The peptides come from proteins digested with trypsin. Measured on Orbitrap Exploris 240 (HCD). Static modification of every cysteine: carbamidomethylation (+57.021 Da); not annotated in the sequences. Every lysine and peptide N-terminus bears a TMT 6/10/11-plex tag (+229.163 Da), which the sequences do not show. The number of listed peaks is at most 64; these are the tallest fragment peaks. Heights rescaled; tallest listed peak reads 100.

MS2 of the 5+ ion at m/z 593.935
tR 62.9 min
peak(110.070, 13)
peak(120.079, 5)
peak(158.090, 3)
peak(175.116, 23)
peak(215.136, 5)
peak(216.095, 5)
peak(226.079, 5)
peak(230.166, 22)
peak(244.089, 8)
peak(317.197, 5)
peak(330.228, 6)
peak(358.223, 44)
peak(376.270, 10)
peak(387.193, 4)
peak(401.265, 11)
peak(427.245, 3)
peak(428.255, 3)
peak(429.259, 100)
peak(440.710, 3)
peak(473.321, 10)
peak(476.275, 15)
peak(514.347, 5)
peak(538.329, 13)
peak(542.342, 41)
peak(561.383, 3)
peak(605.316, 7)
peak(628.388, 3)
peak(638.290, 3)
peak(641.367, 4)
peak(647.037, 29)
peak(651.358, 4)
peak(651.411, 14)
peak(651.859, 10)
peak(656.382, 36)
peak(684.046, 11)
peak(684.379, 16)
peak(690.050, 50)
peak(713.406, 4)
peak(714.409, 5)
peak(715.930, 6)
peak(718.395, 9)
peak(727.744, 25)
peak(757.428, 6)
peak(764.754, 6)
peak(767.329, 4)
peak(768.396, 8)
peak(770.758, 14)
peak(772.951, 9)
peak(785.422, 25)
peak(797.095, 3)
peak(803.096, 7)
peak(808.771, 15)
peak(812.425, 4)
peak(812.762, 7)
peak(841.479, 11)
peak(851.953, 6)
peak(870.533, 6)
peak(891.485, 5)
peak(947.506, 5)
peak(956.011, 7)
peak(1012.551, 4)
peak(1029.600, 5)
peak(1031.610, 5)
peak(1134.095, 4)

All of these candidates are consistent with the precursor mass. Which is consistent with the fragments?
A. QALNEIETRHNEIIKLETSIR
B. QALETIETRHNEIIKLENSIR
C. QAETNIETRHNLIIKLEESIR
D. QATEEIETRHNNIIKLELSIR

(A)
Matched ions (b and y): 20 for A, 5 for B, 3 for C and 3 for D.

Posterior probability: 0.99
Peaks accounted for: 175.116 = y1 +R, 476.275 = y4 +TSI, 605.316 = y5 +E, 718.395 = y6 +L, 538.329 = y7(2+) +K, 651.411 = y9(2+) +II, 715.930 = y10(2+) +E, 772.951 = y11(2+) +N, 841.479 = y12(2+) +H, 647.037 = y14(3+) +TR, 690.050 = y15(3+) +E, 727.744 = y16(3+) +I, 770.758 = y17(3+) +E, 808.771 = y18(3+) +N, 358.223 = b1 +Q, 429.259 = b2 +A, 542.342 = b3 +L, 656.382 = b4 +N, 785.422 = b5 +E, 768.396 = b11(2+), 158.090 = y1-NH3, 330.228 = a1, 401.265 = a2, 514.347 = a3, 628.388 = a4, 757.428 = a5, 216.095 = internal NE-CO, 226.079 = internal NE-H2O, 244.089 = internal NE, 387.193 = internal ETR, 110.070 = immonium H, 230.166 = cleaved tag